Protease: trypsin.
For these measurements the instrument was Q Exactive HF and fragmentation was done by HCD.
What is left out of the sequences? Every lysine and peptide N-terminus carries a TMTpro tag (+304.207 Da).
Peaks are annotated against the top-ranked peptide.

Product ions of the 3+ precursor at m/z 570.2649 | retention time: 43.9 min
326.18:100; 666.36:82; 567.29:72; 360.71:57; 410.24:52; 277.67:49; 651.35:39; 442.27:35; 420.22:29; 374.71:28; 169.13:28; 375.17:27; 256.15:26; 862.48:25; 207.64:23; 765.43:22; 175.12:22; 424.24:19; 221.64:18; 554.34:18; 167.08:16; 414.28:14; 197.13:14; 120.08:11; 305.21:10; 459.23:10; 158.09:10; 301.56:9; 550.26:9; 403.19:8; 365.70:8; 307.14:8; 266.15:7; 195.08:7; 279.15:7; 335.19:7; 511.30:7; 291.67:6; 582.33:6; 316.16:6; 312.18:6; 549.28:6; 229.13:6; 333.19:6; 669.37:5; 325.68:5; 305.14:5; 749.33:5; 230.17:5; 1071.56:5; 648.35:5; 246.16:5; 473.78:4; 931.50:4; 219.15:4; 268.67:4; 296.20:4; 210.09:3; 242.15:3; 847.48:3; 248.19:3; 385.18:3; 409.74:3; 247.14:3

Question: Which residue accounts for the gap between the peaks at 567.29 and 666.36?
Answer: The observed gap, 99.07, agrees with the residue mass of valine (V), 99.07.

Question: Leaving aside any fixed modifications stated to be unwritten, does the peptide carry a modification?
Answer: Yes - phosphorylation on S2 and phosphorylation on S4.

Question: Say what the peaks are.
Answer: y1 = 175.12, y2 = 246.16, y3 = 333.19, y4 = 420.22, y5 = 567.29, y6 = 666.36, y7 = 765.43, y8 = 862.48, b1 = 442.27, b1++ = 221.64, b2++ = 305.14, y1-NH3 = 158.09, y2-NH3 = 229.13, y3-NH3 = 316.16, y4-NH3 = 403.19, y5-H2O = 549.28, y5-NH3 = 550.26, y6-H2O = 648.35, y7-NH3++ = 374.71, y9-H3PO4 = 931.50, b2-H3PO4 = 511.30, b2-H3PO4++ = 256.15, b3-H3PO4 = 582.33, b3-H3PO4++ = 291.67, b4-H3PO4 = 749.33, b4-H3PO4++ = 375.17, a1 = 414.28, PV-CO internal = 169.13, PV internal = 197.13, VF-CO internal = 219.15, VF internal = 247.14, PVV internal = 296.20, imm. F = 120.08, tag ion = 305.21

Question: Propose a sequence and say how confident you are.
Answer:
1) HS[Phospho]AS[Phospho]PVVFSSAR 0.99

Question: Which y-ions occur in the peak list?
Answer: y1, y2, y3, y4, y5, y6, y7 and y8.

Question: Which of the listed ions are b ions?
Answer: b1 and b2.